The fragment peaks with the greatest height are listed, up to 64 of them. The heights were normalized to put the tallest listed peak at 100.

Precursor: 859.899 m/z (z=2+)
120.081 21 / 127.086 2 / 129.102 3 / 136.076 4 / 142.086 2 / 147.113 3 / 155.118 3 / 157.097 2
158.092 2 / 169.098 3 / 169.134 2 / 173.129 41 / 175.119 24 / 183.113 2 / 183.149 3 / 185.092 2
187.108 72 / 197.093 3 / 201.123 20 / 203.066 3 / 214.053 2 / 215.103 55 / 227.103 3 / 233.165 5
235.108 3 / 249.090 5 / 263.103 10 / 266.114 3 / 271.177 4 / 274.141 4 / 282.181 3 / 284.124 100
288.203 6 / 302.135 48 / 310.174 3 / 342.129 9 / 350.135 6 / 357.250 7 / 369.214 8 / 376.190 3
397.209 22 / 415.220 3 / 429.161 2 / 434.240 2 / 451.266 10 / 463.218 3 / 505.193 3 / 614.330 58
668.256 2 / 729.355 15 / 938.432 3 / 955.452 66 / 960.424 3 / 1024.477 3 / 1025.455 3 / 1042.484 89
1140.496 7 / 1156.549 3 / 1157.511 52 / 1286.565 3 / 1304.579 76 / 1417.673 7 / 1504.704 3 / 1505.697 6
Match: DVSIFDSPEDYYLR
Posterior probability: 0.99
Not ruled out: none in contention
PTMs: none
Calculated mass: 1717.7835 Da
Share of listed intensity explained: 92%
Order not fixed by the main ion series: D1-V2, P8-E9
Fragment matches: 120.08: immonium F, 136.08: immonium Y, 157.10: int(SP-CO), 158.09: y1-NH3, 173.13: int(SI-CO), 175.12: y1, 183.11: int(SI-H2O), 185.09: int(SP), 187.11: a2, 197.09: b2-H2O, 201.12: int(SI), 203.07: int(DS), 215.10: b2, 227.10: int(PE), 235.11: int(FD-CO), 263.10: int(FD), 271.18: y2-NH3, 274.14: a3, 284.12: b3-H2O, 288.20: y2, 302.14: b3, 342.13: int(PED), 350.14: int(FDS), 376.19: int(IFD), 397.21: b4-H2O, 415.22: b4, 429.16: int(DSPE), 434.24: y3-NH3, 451.27: y3, 463.22: int(SIFD), 505.19: int(PEDY), 614.33: y4, 668.26: int(PEDYY), 729.36: y5, 938.43: y7-NH3, 955.45: y7, 1024.48: y8-H2O, 1025.46: y8-NH3, 1042.48: y8, 1157.51: y9, 1286.57: y10-H2O, 1304.58: y10, 1417.67: y11, 1504.70: y12

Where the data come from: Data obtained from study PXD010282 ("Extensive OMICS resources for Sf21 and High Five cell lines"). Species in the dataset: Spodoptera frugiperda and Trichoplusia ni. The sample: strain: Sf21; material: cells; extract: tryptic peptides, high pH reversed-phase prefractionated; method: MaxQuant Andromeda peak list, HCD FTMS. Proteolytic enzyme: trypsin. The peak lists were processed by MaxQuant, which moves fragments of known charge to their 1+ m/z.